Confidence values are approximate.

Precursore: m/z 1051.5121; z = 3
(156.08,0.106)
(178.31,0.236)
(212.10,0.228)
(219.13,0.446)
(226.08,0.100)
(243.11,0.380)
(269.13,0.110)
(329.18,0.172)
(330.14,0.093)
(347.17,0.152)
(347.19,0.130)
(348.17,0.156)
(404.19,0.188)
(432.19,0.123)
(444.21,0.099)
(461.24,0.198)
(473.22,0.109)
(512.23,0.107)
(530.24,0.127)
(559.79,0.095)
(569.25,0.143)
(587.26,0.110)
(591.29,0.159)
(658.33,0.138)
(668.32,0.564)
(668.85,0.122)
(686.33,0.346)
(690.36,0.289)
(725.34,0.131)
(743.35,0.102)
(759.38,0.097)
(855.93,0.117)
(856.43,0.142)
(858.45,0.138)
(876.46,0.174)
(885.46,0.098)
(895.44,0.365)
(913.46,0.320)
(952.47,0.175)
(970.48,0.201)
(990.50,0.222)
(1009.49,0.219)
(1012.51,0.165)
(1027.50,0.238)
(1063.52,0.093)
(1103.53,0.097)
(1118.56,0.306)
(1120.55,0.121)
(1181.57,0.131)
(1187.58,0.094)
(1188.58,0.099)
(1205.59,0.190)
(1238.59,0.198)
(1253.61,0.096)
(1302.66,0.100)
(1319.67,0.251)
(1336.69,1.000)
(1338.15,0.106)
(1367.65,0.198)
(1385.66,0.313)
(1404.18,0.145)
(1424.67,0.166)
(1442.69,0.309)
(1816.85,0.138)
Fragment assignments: 212.10 internal GGP, 219.13 y2, 243.11 internal NQ, 269.13 internal GGPG, 329.18 y3-H2O, 330.14 internal NQS, 347.19 y3, 444.21 y4-NH3, 461.24 y4, 473.22 b6, 512.23 b7-H2O, 530.24 b7, 569.25 b8-H2O, 587.26 b8, 591.29 internal PGGIHE, 658.33 a9, 668.32 b9-H2O, 668.85 y13++, 686.33 b9, 725.34 b10-H2O, 743.35 b10, 855.93 y17++, 856.43 y17++ 13C, 885.46 a12, 895.44 b12-H2O, 913.46 b12, 952.47 b13-H2O, 970.48 b13, 1009.49 b14-H2O, 1012.51 y9, 1027.50 b14, 1063.52 y22++, 1120.55 y24++, 1181.57 b16, 1205.59 y26++, 1238.59 b17, 1253.61 b30++, 1319.67 y13-NH3, 1336.69 y13, 1367.65 b18-H2O, 1385.66 b18, 1424.67 b19-H2O, 1442.69 b19, 1816.85 b23
Candidate: GGFGGPGGVGGLGGPGGFGPGGYPGGIHEVSVNQSL (0.99)
Molecular formula: C140H206N40O44 | Monoisotopic mass: 3151.5112 Da | Error: +1.0 ppm | Backbone bonds with an ion: 18 of 35 | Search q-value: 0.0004 | Protein match: Keratin, type II cytoskeletal 2 epidermal (KRT2, P35908) | Protein positions: 124-159 | Organism: Homo sapiens

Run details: This sample is of Homo sapiens origin. Recorded for this sample: method: Orbitrap Fusion Lumos, chymotrypsin digest, EThcD. Proteins were cut into peptides with chymotrypsin. Fragmentation = HCD.